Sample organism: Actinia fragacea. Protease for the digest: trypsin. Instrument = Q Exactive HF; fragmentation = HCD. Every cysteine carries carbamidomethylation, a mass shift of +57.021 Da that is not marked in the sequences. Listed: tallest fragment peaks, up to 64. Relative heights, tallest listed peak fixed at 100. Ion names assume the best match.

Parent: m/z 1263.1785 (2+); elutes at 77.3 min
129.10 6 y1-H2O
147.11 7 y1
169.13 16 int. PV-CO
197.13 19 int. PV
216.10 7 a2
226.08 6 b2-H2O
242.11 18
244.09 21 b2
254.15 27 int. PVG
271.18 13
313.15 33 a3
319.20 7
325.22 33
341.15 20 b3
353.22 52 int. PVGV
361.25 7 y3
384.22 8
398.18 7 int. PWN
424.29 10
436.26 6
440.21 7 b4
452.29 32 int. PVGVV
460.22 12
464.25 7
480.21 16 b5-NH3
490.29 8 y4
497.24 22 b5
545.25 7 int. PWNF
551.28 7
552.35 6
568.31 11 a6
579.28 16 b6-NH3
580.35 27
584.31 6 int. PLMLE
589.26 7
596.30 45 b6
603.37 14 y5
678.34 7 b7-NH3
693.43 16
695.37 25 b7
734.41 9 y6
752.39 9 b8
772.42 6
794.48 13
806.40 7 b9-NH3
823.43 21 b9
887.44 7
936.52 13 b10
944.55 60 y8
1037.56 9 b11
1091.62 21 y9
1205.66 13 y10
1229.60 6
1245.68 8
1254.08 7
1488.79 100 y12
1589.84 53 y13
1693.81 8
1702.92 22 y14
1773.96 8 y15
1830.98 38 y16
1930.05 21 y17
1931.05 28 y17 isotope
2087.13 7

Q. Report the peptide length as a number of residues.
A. The peptide has 23 residues.

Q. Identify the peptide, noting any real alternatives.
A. NEPVGVVGAITPWNFPLMLETLK (99%)

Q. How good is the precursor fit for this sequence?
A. The mass error is +1.0 ppm, as the calculated m/z is 1263.1773.